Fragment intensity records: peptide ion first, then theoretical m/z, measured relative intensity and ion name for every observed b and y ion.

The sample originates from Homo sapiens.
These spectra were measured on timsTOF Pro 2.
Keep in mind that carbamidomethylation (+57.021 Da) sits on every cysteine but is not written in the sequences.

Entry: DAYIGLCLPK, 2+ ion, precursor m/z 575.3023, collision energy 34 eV
244.166|370 y2
350.135|447 b3
357.250|125 y3
517.280|228 y4
520.240|291 b5
630.364|264 y5
687.386|999 y6
800.470|299 y7
963.533|241 y8
1034.570|243 y9

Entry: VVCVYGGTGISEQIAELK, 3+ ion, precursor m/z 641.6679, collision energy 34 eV
359.175|563 b3
389.239|558 y3
460.277|585 y4
573.361|513 y5
701.419|513 y6
733.380|999 y14^2
917.494|464 y8

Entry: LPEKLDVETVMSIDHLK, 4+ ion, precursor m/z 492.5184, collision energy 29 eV
397.256|999 y3
422.223|572 y7^2
468.282|547 b4
512.283|497 y4
712.399|662 y6
843.439|547 y7
942.508|748 y8

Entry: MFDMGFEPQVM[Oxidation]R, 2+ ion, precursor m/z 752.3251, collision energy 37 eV
279.116|363 b2
322.154|389 y2
394.143|918 b3
525.184|218 b4
549.281|139 y4
582.205|322 b5
646.334|999 y5
729.273|222 b6
775.377|303 y6
858.316|85 b7
922.445|299 y7
979.467|380 y8
1110.507|312 y9
1225.534|233 y10

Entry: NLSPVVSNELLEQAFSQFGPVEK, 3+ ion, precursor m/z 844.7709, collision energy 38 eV
228.134|482 b2
276.155|574 y2
315.166|716 b3
412.219|379 b4
472.277|636 y4
511.287|440 b5
529.298|999 y5
610.356|670 b6
619.314|226 y11^2
676.366|390 y6
683.836|773 y12^2
697.388|559 b7
740.378|42 y13^2
804.425|528 y7
891.457|570 y8
940.473|456 b9
1038.526|429 y9
1053.557|188 b10
1109.563|387 y10
1109.573|306 y20^2
1153.089|364 y21^2
1166.642|341 b11
1237.621|456 y11
1366.664|486 y12
1479.748|38 y13
1494.780|280 b14